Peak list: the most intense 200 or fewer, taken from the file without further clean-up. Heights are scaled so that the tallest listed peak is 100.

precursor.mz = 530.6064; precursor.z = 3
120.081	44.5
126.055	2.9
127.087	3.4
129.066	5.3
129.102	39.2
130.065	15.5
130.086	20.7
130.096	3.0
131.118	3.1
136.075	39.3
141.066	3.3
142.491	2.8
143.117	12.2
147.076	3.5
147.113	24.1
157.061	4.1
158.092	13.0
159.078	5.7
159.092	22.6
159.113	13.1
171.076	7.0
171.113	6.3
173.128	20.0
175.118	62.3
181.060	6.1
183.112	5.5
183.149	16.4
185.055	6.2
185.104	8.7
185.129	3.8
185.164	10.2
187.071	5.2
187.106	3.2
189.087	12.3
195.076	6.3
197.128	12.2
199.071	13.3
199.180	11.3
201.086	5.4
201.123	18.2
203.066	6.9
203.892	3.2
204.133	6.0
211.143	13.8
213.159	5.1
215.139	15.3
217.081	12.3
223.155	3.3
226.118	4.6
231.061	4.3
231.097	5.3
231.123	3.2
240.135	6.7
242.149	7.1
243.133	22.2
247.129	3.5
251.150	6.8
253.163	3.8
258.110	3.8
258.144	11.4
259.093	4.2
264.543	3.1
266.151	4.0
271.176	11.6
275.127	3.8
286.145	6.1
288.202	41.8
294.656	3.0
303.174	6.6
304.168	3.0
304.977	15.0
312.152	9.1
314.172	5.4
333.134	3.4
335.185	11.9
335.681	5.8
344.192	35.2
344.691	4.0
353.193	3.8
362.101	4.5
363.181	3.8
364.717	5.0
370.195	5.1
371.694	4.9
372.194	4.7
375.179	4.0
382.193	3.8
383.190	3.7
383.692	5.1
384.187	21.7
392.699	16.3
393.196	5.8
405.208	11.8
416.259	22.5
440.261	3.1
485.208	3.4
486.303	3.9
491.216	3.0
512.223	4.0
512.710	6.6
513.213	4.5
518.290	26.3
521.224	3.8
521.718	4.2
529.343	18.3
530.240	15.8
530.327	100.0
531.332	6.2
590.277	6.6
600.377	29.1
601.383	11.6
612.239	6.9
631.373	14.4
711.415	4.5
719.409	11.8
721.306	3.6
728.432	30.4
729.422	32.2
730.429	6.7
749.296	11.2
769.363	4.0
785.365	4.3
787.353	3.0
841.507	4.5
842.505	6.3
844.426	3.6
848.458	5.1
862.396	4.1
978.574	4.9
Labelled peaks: 175.118: y1 | 405.208: y3 | 518.290: y4 | 631.373: y5 | 728.432: y6 | 364.717: y6(2+) | 841.507: y7 | 978.574: y8 | 231.061: b2 | 362.101: b3 | 612.239: b5 | 749.296: b6 | 862.396: b7 | 158.092: y1-17 | 286.145: y2-18 | 711.415: y6-17 | 203.066: a2 | 721.306: a6
Call: DDMIHHLPLLTER
ID confidence: very high
Monoisotopic mass: 1588.8032 Da | Intensity explained: 16% | Protein's organism: Mus musculus

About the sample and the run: This sample is of Mus musculus origin. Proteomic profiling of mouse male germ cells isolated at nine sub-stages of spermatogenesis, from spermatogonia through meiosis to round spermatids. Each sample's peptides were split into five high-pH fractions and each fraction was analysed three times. Recorded for this sample: material: male germ cells; fraction: fraction 2. Proteins were subjected to digestion with trypsin. Instrument = Q Exactive HF; fragmentation = HCD.